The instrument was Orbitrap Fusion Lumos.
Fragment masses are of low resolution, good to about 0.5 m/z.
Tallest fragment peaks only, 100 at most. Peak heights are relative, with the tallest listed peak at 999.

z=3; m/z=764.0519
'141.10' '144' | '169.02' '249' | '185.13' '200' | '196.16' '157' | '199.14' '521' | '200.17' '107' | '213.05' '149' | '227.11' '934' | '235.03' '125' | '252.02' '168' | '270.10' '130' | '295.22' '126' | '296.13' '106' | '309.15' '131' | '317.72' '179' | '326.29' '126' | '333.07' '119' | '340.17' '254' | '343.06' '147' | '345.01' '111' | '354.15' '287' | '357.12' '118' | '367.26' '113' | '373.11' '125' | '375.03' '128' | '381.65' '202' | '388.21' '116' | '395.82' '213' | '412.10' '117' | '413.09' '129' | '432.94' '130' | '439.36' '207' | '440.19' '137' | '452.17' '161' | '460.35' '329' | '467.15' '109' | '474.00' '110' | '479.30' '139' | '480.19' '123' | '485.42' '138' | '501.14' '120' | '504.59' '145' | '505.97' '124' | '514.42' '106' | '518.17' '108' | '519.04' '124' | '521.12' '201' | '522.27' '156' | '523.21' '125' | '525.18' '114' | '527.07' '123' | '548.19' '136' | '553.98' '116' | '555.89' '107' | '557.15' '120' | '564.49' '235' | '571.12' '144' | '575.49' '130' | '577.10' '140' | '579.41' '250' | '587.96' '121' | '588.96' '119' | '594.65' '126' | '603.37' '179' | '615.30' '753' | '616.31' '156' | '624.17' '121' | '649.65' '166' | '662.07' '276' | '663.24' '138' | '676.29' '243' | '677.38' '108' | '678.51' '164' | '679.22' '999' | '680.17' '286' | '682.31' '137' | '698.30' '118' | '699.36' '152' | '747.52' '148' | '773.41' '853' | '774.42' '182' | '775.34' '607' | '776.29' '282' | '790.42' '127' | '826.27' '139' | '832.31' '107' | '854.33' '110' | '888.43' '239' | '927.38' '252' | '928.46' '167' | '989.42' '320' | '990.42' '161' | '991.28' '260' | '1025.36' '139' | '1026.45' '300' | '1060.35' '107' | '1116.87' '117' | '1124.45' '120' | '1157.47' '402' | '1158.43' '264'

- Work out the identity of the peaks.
  460.35: y4, 676.29: y6 +TD, 773.41: y7 +P, 989.42: y9 +TD, 1157.47: y11 +PA, 579.41: y11^2, 615.30: y12^2 +A, 452.17: b4, 775.34: b7 +PLL, 388.21: b7^2, 354.15: b4-H3PO4, 790.42: b8-H3PO4, 395.82: b8-H3PO4^2, 439.36: b9-H3PO4^2, 888.43: y8 or b8, 774.42: y7 M+1, 776.29: b7 M+1, 990.42: y9 M+1, 1158.43: y11 M+1

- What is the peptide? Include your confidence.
  GRAS(ph)PLLLSSAPATDPTDAITR, confident

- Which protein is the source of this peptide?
  DISP complex protein LRCH3 (Lrch3, Q8BVU0), residues 622 to 643.

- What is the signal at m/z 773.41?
  m/z 773.41: y7, the last 7 residues (PTDAITR), charge 1+.